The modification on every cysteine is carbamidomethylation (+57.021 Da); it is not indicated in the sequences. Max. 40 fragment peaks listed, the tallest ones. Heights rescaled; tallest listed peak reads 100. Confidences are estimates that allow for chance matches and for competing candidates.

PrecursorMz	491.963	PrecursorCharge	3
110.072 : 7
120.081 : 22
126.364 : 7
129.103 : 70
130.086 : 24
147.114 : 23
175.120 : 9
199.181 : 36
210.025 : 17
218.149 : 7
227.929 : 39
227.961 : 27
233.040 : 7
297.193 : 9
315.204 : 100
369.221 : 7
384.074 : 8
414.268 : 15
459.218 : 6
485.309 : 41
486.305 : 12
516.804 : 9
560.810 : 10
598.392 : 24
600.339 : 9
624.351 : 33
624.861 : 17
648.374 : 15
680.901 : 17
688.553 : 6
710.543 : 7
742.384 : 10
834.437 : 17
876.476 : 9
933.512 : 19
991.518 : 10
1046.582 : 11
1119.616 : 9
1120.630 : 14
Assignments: {"y1 +K": 147.114, "y2 +A": 218.149, "y3 +P": 315.204, "y4 +V": 414.268, "y6 +SF": 648.374, "y8 +ID": 876.476, "y9 +D": 991.518, "y10 +K": 1119.616, "y11++ +K": 624.351, "y12++ +I": 680.901, "b5": 598.392, "y1-H2O": 129.103, "y1-NH3": 130.086, "y3-H2O": 297.193, "a2": 199.181, "internal IKKD": 485.309, "imm(F)": 120.081}
Candidate: IIKKDIDSFVPAK
Estimated probability: 99%
Backbone bonds with an ion: 10 of 12
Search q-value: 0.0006
Protein: Acetyltransferase component of pyruvate dehydrogenase complex (DLAT, G5CAZ8)
Residues: 392-404
Observed mass: 1472.867 Da

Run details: The study covers Mus musculus and Heterocephalus glaber. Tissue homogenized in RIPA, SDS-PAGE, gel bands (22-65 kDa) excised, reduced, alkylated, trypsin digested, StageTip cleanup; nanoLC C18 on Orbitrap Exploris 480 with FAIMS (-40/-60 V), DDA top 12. Sample conditions: extract: in-gel tryptic digest. The peptides result from digestion with trypsin. Fragmentation was carried out by HCD, with Orbitrap Exploris 480 as the instrument.